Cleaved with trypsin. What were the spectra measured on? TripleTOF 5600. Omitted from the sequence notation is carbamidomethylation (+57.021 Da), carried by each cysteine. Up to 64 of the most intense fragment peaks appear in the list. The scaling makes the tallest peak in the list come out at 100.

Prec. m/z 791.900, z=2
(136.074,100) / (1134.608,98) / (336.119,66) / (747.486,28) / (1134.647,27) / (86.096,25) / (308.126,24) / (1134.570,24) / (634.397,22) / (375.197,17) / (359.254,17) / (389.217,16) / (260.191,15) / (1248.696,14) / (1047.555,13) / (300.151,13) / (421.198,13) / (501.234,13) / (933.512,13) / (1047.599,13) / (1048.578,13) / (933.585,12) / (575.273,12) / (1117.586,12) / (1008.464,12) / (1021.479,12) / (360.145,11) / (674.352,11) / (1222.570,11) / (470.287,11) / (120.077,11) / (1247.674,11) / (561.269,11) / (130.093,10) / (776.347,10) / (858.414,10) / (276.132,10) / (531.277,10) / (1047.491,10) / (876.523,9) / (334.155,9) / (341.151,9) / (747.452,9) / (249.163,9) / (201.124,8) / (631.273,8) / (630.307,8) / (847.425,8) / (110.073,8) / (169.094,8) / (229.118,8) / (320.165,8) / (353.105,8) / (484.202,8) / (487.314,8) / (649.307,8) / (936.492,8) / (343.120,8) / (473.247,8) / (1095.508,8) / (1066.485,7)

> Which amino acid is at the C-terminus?
K, that is, lysine.

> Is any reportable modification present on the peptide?
No, there is none to report.

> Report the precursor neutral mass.
The m/z less the proton mass (1.00728), all multiplied by 2, is 1581.785 Da.

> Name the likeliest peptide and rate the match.
DGYISNGELFQVLK - confident

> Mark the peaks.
[(487.314, "y4"), (634.397, "y5 +F"), (747.486, "y6 +L"), (876.523, "y7 +E"), (1047.599, "y9 +NG"), (1134.608, "y10 +S"), (336.119, "b3 +DGY"), (1117.586, "y10-NH3"), (308.126, "a3"), (201.124, "int IS"), (389.217, "int LFQ"), (86.096, "imm L/I"), (136.074, "imm Y")]

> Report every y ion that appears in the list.
y4, y5, y6, y7, y9 and y10.

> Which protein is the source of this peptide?
Calcineurin subunit B type 1 (PPP3R1, P63098), residues 104 to 117 (other genes whose proteins hold it: 1).

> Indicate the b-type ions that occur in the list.
b3.